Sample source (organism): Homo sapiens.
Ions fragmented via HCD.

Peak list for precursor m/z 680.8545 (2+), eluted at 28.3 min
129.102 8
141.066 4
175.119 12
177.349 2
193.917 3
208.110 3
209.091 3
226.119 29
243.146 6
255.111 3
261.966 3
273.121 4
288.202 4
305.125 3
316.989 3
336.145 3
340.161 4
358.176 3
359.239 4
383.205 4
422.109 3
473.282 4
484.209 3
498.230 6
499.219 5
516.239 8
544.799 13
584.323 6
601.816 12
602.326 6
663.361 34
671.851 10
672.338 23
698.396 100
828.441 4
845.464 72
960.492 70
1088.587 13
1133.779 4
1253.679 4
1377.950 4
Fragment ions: b2-H2O 141.066 | y1 175.119 | internal-PQ 226.119 | internal-NK 243.146 | b3-H2O 255.111 | b3 273.121 | y2 288.202 | internal-PQN 340.161 | internal-NKD 358.176 | y3 359.239 | b4-H2O 383.205 | y4 473.282 | b5-H2O 498.230 | b5-NH3 499.219 | b5 516.239 | y9^2 544.799 | y5-NH3 584.323 | y10^2 601.816 | precursor-H2O^2 671.851 | precursor-NH3^2 672.338 | y6 698.396 | y7-NH3 828.441 | y7 845.464 | y8 960.492 | y9 1088.587
Putative IDs: {"GTNKDFPQNAIR": "almost certain, 99%"}
PTMs: none | Chemical formula: C58H93N19O19 | Calculated monoisotopic mass: 1359.6895 Da | Error: +3.6 ppm | Share of listed intensity explained: 82% | Bond coverage: 9 of 11 | Neutral mass: 1359.694 Da | Residues whose order the peaks leave open: G1-T2, P7-Q8